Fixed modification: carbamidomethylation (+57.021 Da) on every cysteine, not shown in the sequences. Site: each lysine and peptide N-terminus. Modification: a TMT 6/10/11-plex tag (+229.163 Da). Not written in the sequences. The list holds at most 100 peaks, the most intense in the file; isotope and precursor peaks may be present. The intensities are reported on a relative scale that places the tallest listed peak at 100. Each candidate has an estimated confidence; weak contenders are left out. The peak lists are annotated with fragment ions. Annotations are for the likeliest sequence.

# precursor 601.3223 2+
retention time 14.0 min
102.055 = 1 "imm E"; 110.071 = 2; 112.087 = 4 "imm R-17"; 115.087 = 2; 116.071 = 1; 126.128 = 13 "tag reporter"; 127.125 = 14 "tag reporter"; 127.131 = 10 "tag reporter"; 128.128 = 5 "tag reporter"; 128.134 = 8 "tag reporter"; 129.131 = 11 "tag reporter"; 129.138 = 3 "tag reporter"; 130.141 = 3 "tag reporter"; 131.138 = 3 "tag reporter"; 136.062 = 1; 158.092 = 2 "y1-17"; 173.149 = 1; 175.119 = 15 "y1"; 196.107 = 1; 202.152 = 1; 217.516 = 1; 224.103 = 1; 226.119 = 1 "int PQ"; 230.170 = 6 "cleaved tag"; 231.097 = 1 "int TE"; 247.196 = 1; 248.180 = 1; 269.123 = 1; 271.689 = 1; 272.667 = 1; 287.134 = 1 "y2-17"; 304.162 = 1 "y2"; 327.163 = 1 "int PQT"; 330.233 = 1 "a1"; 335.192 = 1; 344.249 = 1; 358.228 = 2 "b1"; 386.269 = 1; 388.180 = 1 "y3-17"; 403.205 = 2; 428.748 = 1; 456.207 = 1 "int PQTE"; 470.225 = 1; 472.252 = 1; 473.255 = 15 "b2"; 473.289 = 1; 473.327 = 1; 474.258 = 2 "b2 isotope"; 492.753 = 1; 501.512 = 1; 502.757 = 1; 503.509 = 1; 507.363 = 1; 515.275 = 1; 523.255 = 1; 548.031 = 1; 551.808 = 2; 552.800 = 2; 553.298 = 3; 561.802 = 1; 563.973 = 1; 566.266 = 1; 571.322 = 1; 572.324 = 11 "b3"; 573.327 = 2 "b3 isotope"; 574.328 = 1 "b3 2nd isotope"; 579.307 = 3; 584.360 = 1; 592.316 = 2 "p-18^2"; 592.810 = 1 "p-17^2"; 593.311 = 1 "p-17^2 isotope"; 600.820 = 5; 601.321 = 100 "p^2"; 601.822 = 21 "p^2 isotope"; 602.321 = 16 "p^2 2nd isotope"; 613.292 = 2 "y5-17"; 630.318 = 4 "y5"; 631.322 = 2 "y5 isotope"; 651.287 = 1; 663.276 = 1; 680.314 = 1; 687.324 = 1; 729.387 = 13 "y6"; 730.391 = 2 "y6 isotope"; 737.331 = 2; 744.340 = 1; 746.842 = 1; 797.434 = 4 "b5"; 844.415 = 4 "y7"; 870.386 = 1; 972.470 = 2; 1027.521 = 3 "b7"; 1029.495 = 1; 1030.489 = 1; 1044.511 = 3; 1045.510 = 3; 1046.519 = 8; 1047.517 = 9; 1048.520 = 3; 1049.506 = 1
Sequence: QDVPQTER
P(correct): 0.99
PTMs: only the fixed ones | Chemical formula: C47[13C]4H85N14[15N]O18 | Calculated mass: 1200.6302 Da | Error: -0.1 ppm | Cleavages seen: 6 of 7 | From protein: Serum response factor-binding protein 1 (srfbp1, Q6DI30) | Position in protein: 532-539 | Species: Danio rerio | Residues the ladder does not order: P4-Q5

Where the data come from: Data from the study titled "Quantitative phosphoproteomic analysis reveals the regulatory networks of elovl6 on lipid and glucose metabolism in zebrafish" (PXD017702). organism=Danio rerio. The sample: material: liver; extract: IMAC phosphopeptide enrichment; tmt mix: wild type and elovl6 knockout livers. The proteins were cleaved with trypsin. Setup: Q Exactive Plus, HCD.